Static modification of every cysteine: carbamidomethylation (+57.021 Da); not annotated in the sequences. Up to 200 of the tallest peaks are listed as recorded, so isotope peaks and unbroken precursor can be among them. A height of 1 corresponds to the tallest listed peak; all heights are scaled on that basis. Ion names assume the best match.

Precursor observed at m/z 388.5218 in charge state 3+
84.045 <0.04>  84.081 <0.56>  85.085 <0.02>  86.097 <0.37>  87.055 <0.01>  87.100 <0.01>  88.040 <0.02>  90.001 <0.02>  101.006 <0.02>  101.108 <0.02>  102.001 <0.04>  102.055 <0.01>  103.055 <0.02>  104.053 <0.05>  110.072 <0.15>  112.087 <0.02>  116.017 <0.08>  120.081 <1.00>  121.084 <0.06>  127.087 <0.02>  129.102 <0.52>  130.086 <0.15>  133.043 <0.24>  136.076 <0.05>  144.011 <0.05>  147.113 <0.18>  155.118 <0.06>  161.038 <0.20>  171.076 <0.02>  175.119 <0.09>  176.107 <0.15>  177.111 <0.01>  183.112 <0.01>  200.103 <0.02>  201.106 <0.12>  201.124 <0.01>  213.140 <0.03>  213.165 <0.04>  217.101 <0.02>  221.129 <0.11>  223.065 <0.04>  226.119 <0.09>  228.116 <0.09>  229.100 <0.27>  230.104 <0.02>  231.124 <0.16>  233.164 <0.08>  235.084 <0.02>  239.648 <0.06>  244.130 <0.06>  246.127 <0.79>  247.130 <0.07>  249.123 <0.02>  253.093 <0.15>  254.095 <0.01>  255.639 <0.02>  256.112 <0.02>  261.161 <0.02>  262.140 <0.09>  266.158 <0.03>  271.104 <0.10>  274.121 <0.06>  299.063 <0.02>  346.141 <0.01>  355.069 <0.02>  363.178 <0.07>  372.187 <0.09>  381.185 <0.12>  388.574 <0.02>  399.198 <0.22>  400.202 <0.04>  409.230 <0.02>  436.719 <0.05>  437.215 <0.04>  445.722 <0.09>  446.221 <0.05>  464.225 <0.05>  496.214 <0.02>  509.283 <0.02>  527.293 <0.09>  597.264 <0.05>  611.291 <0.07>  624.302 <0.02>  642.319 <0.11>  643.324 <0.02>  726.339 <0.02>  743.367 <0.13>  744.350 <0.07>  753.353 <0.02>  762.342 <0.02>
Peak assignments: 147.11 (y(1) +K) | 262.14 (y(2) +D) | 399.20 (y(3) +H) | 200.10 (y(3)²⁺) | 527.29 (y(4) +K) | 642.32 (y(5) +D) | 743.37 (y(6) +T) | 372.19 (y(6)²⁺) | 445.72 (y(7)²⁺ +F) | 274.12 (b(2) +CI) | 129.10 (y(1)-H2O) | 130.09 (y(1)-NH3) | 244.13 (y(2)-H2O) | 381.19 (y(3)-H2O) | 509.28 (y(4)-H2O) | 255.64 (y(4)-NH3²⁺) | 726.34 (y(6)-NH3) | 363.18 (y(6)-H2O²⁺) | 436.72 (y(7)-H2O²⁺) | 256.11 (b(2)-H2O) | 133.04 (a(1)) | 246.13 (a(2)) | 221.13 (int FT-CO) | 233.16 (int IF-CO) | 249.12 (int FT) | 253.09 (int HD) | 261.16 (int IF) | 266.16 (int KH) | 496.21 (int DKHD) | 84.08 (imm. K-NH3) | 86.10 (imm. L/I) | 88.04 (imm. D) | 101.11 (imm. K) | 110.07 (imm. H) | 120.08 (imm. F) | 85.09 (imm. K-NH3 iso1) | 87.10 (imm. L/I iso1) | 121.08 (imm. F iso1) | 247.13 (a(2) iso1) | 254.10 (int HD iso1) | 400.20 (y(3) iso1) | 446.22 (y(7)²⁺ iso1) | 643.32 (y(5) iso1)
Assignment: CIFTDKHDK (confidence 0.99)
Formula: C50H78N14O16S; Theoretical neutral mass: 1162.5441 Da; Mass error: -0.4 ppm; Protein: Uncharacterized protein (DPMN_138111, A0A9D4JGZ5); Taxon: Dreissena polymorpha; Residues the ladder does not order: C1-I2

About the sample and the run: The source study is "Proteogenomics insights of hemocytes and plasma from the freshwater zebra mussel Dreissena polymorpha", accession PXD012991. The origin of the sample is Dreissena polymorpha. Protein digestion was performed with trypsin. Instrument | Q Exactive.